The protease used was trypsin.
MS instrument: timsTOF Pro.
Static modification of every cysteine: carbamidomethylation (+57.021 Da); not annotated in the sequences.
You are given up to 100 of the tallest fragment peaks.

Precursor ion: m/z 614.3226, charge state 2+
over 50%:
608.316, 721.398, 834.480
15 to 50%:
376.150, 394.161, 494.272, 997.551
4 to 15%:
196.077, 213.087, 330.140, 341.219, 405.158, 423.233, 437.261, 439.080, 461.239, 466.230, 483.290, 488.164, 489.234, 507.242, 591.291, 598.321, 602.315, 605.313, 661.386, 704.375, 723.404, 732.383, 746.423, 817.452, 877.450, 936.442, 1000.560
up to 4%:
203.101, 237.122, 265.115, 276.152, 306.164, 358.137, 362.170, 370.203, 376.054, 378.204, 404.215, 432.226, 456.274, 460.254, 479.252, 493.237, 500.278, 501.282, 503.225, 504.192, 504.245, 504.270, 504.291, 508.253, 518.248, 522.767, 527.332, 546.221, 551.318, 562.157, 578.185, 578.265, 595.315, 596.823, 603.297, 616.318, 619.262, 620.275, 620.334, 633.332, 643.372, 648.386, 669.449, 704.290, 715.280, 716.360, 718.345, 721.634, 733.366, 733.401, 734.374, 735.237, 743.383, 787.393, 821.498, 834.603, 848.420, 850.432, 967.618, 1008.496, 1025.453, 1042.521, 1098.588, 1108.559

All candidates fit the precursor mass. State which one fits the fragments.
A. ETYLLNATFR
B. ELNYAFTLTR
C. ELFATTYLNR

It's A: ETYLLNATFR.

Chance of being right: 0.99
Marked peaks:
608.316: y5
721.398: y6
834.480: y7
376.150: b3-H2O
394.161: b3
997.551: y8
494.272: y4
704.375: y6-NH3
489.234: b4-H2O
423.233: y3
591.291: y5-NH3
602.315: b5-H2O
817.452: y7-NH3
605.313: p-H2O^2
213.087: b2-H2O
341.219: internal-LLN
507.242: b4
1098.588: y9
378.204: internal-TYL
787.393: b7-H2O
203.101: a2
620.334: b5
734.374: b6
479.252: a4
716.360: b6-H2O